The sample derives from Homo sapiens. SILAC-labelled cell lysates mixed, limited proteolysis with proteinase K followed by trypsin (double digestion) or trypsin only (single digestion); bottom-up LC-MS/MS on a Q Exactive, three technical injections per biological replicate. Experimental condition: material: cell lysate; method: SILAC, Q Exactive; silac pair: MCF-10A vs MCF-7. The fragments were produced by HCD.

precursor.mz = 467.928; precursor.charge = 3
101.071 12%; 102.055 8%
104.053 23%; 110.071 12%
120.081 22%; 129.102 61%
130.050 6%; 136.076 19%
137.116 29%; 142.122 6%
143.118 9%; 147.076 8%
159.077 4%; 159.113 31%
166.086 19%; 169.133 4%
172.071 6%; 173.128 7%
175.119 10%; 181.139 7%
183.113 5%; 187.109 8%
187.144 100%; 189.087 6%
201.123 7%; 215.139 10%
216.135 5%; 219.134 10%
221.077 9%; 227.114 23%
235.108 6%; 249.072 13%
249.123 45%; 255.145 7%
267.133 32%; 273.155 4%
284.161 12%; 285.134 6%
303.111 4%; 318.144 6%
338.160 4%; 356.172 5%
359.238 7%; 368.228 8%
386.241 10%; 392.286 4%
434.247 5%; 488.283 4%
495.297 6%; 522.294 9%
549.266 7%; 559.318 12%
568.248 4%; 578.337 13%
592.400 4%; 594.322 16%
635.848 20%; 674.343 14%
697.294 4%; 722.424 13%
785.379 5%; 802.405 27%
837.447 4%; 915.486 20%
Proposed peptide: TIGSKLQDAEIAR
Chance of being right: 99%
Other candidates: nothing close
PTMs: none; Calculated monoisotopic mass: 1400.7623 Da; Matched intensity: 33%; Bonds covered: 10 of 12; Organism: Homo sapiens
Fragment assignments: 101.071 imm Q, 102.055 imm E, 175.119 y1, 187.144 a2, 215.139 b2, 255.145 internal GSK-H2O, 273.155 internal GSK, 359.238 y3, 386.241 internal IGSK, 434.247 y12+++, 488.283 y4, 522.294 y9++, 559.318 y5, 594.322 y11++, 674.343 y6, 785.379 y7-NH3, 802.405 y7, 915.486 y8